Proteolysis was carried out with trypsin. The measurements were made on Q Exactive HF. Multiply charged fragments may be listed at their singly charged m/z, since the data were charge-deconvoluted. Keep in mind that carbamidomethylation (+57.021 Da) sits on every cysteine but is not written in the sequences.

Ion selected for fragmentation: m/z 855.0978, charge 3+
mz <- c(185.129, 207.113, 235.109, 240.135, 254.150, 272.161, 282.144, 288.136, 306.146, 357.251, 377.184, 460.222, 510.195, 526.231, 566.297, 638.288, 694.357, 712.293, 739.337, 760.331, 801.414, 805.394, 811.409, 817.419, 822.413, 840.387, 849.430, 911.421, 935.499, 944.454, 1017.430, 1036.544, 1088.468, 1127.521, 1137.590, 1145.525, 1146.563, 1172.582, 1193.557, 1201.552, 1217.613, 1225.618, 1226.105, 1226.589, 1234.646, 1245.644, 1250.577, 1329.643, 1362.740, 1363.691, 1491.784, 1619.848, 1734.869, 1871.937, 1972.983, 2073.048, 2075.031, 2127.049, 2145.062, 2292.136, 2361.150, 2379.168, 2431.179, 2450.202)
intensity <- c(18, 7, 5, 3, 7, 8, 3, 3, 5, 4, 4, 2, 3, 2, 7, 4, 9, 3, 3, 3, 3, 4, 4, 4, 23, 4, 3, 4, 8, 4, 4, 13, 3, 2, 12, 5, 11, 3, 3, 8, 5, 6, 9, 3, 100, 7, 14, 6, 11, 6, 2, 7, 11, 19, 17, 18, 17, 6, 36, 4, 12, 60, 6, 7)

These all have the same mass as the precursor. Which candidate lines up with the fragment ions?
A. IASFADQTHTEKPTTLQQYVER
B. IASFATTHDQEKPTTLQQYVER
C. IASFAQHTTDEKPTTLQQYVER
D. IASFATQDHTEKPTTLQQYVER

B, namely IASFATTHDQEKPTTLQQYVER.

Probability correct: 0.99
Ions assigned:
185.129: b2
207.113: int SF-CO
235.109: int SF
254.150: b3-H2O
272.161: b3
288.136: int ASF-H2O
306.146: int ASF
377.184: int ASFA
510.195: int HDQE
566.297: y4
694.357: y5
801.414: y13-H2O^2
805.394: y6-NH3
811.409: b8-H2O
822.413: y6
849.430: precursor-NH3^3
935.499: y7
944.454: b9
1036.544: y8
1137.590: y9
1146.563: y19^2
1201.552: b11
1217.613: y10-NH3
1234.646: y10
1329.643: b12
1362.740: y11
1491.784: y12
1619.848: y13
1734.869: y14
1871.937: y15
1972.983: y16
2127.049: y18-H2O
2145.062: y18
2292.136: y19
2361.150: y20-H2O
2379.168: y20
2450.202: y21